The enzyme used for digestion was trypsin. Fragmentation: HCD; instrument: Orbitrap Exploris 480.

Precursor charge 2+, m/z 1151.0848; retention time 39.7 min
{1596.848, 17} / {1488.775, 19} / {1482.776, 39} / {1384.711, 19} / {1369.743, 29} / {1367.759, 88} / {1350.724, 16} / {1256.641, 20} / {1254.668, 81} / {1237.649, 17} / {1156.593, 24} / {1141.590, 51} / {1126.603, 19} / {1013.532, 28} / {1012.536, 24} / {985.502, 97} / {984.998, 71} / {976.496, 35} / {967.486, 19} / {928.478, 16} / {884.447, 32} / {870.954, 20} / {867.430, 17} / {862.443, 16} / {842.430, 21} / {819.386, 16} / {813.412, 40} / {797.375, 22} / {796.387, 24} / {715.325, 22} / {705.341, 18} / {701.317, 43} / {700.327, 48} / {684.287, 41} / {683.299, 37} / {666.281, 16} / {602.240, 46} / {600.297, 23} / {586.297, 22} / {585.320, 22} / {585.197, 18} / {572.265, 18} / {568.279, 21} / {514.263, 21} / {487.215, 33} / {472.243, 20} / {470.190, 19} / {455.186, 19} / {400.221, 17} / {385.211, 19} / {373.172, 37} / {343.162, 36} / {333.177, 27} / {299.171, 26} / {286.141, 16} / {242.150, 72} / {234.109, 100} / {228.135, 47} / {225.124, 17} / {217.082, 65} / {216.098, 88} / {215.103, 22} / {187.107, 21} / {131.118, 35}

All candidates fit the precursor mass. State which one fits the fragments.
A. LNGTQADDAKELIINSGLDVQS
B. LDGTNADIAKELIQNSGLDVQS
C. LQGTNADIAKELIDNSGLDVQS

The answer is C. The b and y ion matches total 13 for A, 11 for B and 21 for C.

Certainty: 99%
Peak annotations: internal DV-CO 187.107, internal DV 215.103, y2-H2O 216.098, y2-NH3 217.082, b2-NH3 225.124, internal VQ 228.135, y2 234.109, b2 242.150, internal GLD 286.141, b3 299.171, y3 333.177, internal IDN 343.162, internal SGLD 373.172, internal GLDV 385.211, b4 400.221, b5 514.263, b6-NH3 568.279, y6-H2O 600.297, b7-NH3 683.299, b7 700.327, y7 705.341, b8-NH3 796.387, b8 813.412, y8 819.386, b16++ 842.430, b17-NH3++ 862.443, b9-NH3 867.430, b17++ 870.954, b9 884.447, b19-NH3++ 976.496, b19++ 984.998, b19++ isotope 985.502, b10 1012.536, b10 isotope 1013.532, b11 1141.590, b12-NH3 1237.649, b12 1254.668, b13-NH3 1350.724, b13 1367.759, b14 1482.776, y14 1488.775, b15 1596.848